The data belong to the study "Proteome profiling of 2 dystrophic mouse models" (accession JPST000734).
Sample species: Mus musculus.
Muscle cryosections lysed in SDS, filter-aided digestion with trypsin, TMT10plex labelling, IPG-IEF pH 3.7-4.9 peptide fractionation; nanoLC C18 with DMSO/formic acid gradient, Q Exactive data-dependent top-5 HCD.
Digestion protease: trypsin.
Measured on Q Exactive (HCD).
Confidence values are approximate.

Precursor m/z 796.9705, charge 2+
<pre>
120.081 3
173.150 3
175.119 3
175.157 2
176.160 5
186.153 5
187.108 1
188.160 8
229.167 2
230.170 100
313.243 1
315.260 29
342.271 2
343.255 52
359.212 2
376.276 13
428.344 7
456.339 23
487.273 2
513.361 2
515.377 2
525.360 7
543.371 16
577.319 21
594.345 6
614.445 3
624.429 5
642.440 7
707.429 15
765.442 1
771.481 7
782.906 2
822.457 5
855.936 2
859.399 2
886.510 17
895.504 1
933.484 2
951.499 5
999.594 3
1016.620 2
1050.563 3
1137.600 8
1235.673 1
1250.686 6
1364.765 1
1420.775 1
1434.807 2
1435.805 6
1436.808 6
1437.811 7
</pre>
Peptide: (+229.16)-LISVEDLW(+31.99)K(+229.16), probability 90%
Precursor mass error: +2.3 ppm; Matched intensity: 83%; Backbone bonds with an ion: 8 of 8; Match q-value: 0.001; From protein: Stromal interaction molecule 1 (Stim1, P70302); Location: 114-122; Order not shown by the fragments: none
Ion assignments: 230.17 = whole tag, 343.26 = b1+, 315.26 = a1+, 456.34 = b2+, 577.32 = y2-NH3+, 886.51 = b6+, 543.37 = b3+, 707.43 = y3+, 376.28 = y1+, 1137.60 = y7+, 525.36 = b3-H2O+, 428.34 = a2+, 771.48 = b5+, 642.44 = b4+, 594.35 = y2+, 1250.69 = y8+, 822.46 = y4+, 951.50 = y5+, 624.43 = b4-H2O+, 1050.56 = y6+, 999.59 = b7+, 614.45 = a4+, 515.38 = a3+, 933.48 = y5-H2O+, 187.11 = int(SV)